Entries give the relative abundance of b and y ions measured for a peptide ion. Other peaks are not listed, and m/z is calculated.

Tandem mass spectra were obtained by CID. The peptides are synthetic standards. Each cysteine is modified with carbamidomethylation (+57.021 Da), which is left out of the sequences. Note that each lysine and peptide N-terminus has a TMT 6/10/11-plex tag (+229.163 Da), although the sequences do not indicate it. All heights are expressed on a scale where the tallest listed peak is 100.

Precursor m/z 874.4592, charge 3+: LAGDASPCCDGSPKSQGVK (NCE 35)
343.2543 : 4 [b1]
376.2757 : 8 [y1]
414.2914 : 5 [b2]
471.3128 : 1 [b3]
475.3441 : 2 [y2]
532.3656 : 5 [y3]
586.3398 : 31 [b4]
601.3871 : 27 [y7^2]
644.9031 : 3 [y8^2]
657.3769 : 8 [b5]
660.4242 : 3 [y4]
673.4138 : 100 [y9^2]
730.9273 : 3 [y10^2]
744.4089 : 19 [b6]
747.4562 : 10 [y5]
810.9426 : 12 [y11^2]
841.4617 : 12 [b7]
937.9607 : 9 [b14^2]
939.4843 : 27 [y13^2]
981.4767 : 3 [b15^2]
983.0004 : 10 [y14^2]
1001.4924 : 3 [b8]
1018.5189 : 46 [y15^2]
1045.5060 : 7 [b16^2]
1074.0167 : 3 [b17^2]
1076.0323 : 4 [y16^2]
1104.7141 : 7 [y6]
1123.5509 : 10 [b18^2]
1140.0616 : 17 [y18^2]
1161.5229 : 3 [b9]
1201.7668 : 7 [y7]
1276.5499 : 35 [b10]
1333.5714 : 1 [b11]
1345.8203 : 6 [y9]
1420.6034 : 6 [b12]
1460.8473 : 2 [y10]

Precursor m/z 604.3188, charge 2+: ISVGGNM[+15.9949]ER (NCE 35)
343.2543 : 33 [b1]
529.3547 : 67 [b3]
586.3762 : 100 [b4]
865.3832 : 67 [y8]
1033.5186 : 33 [b8]

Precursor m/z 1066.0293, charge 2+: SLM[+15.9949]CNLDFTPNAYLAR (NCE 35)
430.2863 : 17 [b2]
804.4363 : 83 [y7]
905.4839 : 33 [y8]
1052.5524 : 100 [y9]
1079.5062 : 50 [b7]
1167.5793 : 50 [y10]
1226.5747 : 17 [b8]
1280.6633 : 17 [y11]
1327.6224 : 33 [b9]
1394.7063 : 17 [y12]
1554.7369 : 17 [y13]

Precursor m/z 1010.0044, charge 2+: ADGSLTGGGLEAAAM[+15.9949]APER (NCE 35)
301.2073 : 6 [b1]
401.2143 : 13 [y3]
416.2343 : 100 [b2]
472.2514 : 10 [y4]
473.2557 : 10 [b3]
560.2878 : 16 [b4]
619.2868 : 6 [y5]
673.3718 : 29 [b5]
690.3239 : 16 [y6]
730.3641 : 6 [y15^2]
761.3610 : 10 [y7]
774.4195 : 23 [b6]
831.4410 : 16 [b7]
832.3982 : 32 [y8]
888.4624 : 13 [b8]
945.4839 : 16 [b9]
961.4407 : 13 [y9]
1058.5680 : 16 [b10]
1074.5248 : 6 [y10]
1131.5463 : 6 [y11]
1187.6106 : 48 [b11]
1188.5677 : 39 [y12]
1245.5892 : 32 [y13]
1258.6477 : 19 [b12]
1329.6848 : 16 [b13]
1346.6368 : 19 [y14]
1400.7219 : 16 [b14]
1459.7209 : 6 [y15]
1547.7573 : 10 [b15]
1603.7744 : 68 [y17]
1618.7944 : 10 [b16]
1718.8014 : 10 [y18]
1844.8898 : 6 [b18]

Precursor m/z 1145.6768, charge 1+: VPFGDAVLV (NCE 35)
329.2386 : 6 [b1]
573.3243 : 4 [y6]
630.3813 : 3 [b4]
745.4082 : 78 [b5]
816.4453 : 38 [b6]
817.4454 : 76 [y8]
915.5137 : 100 [b7]
1028.5978 : 84 [b8]

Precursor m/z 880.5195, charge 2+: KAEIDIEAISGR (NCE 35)
319.1725 : 2 [y3]
503.2936 : 24 [y5]
564.8551 : 2 [b6^2]
587.4281 : 20 [b1]
629.3764 : 20 [b7^2]
632.3362 : 4 [y6]
658.4652 : 7 [b2]
664.8950 : 36 [b8^2]
721.4370 : 7 [b9^2]
745.4203 : 93 [y7]
764.9530 : 7 [b10^2]
787.5078 : 22 [b3]
793.4637 : 7 [b11^2]
860.4472 : 22 [y8]
900.5919 : 9 [b4]
973.5313 : 20 [y9]
1015.6188 : 100 [b5]
1102.5739 : 9 [y10]
1128.7029 : 7 [b6]
1173.6110 : 31 [y11]
1257.7455 : 24 [b7]
1328.7826 : 7 [b8]
1441.8667 : 9 [b9]
1585.9202 : 7 [b11]

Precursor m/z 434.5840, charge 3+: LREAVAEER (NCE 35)
175.1190 : 14 [y1]
250.1813 : 6 [b2^2]
252.6243 : 1 [y4^2]
304.1616 : 62 [y2]
314.7026 : 6 [b3^2]
343.2543 : 2 [b1]
350.2212 : 6 [b4^2]
399.7554 : 10 [b5^2]
499.7953 : 100 [b7^2]
504.2412 : 15 [y4]
564.3165 : 27 [b8^2]
603.3097 : 5 [y5]
674.3468 : 4 [y6]
798.5035 : 2 [b5]
803.3893 : 2 [y7]
869.5406 : 1 [b6]